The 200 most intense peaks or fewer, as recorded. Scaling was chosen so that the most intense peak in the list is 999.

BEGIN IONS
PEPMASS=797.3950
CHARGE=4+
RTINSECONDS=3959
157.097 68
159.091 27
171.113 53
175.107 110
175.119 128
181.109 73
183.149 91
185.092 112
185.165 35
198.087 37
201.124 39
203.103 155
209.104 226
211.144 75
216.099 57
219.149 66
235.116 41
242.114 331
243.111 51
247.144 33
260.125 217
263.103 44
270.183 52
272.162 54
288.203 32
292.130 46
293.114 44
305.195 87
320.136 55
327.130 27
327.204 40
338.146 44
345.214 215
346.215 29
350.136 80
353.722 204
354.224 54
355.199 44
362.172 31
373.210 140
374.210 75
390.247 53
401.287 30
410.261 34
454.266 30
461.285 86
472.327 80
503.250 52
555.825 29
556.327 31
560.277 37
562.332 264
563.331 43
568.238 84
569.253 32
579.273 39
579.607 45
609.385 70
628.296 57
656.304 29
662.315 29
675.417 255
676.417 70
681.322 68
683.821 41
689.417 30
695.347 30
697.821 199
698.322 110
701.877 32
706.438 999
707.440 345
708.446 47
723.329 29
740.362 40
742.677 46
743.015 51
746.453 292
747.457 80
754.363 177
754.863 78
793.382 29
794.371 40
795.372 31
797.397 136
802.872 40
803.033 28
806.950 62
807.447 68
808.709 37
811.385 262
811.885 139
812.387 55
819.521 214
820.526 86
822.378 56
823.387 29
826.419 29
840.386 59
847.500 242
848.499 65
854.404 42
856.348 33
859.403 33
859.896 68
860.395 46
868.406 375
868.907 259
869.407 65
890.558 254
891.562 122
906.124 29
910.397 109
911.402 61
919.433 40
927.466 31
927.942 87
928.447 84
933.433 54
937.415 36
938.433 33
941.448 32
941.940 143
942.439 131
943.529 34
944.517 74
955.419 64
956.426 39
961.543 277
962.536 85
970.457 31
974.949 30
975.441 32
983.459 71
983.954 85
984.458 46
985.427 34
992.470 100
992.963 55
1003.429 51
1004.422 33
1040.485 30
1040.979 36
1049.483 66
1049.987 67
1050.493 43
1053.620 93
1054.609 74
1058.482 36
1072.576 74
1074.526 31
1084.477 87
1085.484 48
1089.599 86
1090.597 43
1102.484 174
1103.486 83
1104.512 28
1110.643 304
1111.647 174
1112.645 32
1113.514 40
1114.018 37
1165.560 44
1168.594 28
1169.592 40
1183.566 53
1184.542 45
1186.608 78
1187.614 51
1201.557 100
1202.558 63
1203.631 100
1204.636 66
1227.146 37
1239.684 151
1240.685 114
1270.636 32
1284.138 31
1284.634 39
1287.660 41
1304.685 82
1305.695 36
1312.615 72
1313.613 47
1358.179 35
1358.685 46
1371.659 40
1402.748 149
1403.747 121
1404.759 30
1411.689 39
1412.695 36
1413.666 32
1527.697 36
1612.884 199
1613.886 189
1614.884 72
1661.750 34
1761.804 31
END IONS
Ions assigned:
175.119  y1+ +R
390.247  y3+ +SK
461.285  y4+ +A
562.332  y5+ +T
675.417  y6+ +L
746.453  y7+ +A
847.500  y8+ +T
961.543  y9+ +N
1089.599  y10+ +Q
1304.685  y12+ +TN
209.104  b2+ +HA
338.146  b3+ +E
568.238  b5+ +TE
681.322  b6+ +L
910.397  b8+ +ND
697.821  b12++
754.363  b13++ +I
811.385  b14++ +N
868.406  b15++ +N
579.273  b15+++
941.940  b16++ +F
628.296  b16+++
992.470  b17++ +T
1049.483  b18++ +N
1113.514  b19++ +Q
742.677  b19+++
943.529  y9-H2O+
944.517  y9-NH3+
1072.576  y10-NH3+
1287.660  y12-NH3+
320.136  b3-H2O+
802.872  b14-NH3++
859.403  b15-H2O++
859.896  b15-NH3++
933.433  b16-NH3++
983.459  b17-H2O++
1040.485  b18-H2O++
1104.512  b19-H2O++
181.109  a2+
797.397  prec++++
198.087  TN-H2O internal
216.099  TN internal
242.114  TAS-H2O internal
243.111  NQ internal
260.125  TAS internal
373.210  LTAS internal
374.210  LTAS internal isotope
563.331  y5+ isotope
579.607  b15+++ isotope
676.417  y6+ isotope
698.322  b12++ isotope
743.015  b19+++ isotope
747.457  y7+ isotope
754.863  b13++ isotope
811.885  b14++ isotope
812.387  b14++ 2nd isotope
848.499  y8+ isotope
860.395  b15-NH3++ isotope
868.907  b15++ isotope
869.407  b15++ 2nd isotope
911.402  b8+ isotope
942.439  b16++ isotope
983.954  b17-H2O++ isotope
984.458  b17-H2O++ 2nd isotope
992.963  b17++ isotope
1040.979  b18-H2O++ isotope
1049.987  b18++ isotope
1050.493  b18++ 2nd isotope
1090.597  y10+ isotope
1114.018  b19++ isotope
1305.695  y12+ isotope
Assignment: HAETELNDAREQINNFTNQNTALTASKR
ID confidence: 0.99
Also possible: nothing close
Precursor error: +1.9 ppm
Explained intensity: 43%
Observed mass: 3185.551 Da

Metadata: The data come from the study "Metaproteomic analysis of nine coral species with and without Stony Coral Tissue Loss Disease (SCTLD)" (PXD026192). Experimental condition: organism: Pseudodiploria strigosa; material: coral nubbin (tissue with skeleton). Proteins were subjected to digestion with trypsin. MS used: Orbitrap Fusion Lumos.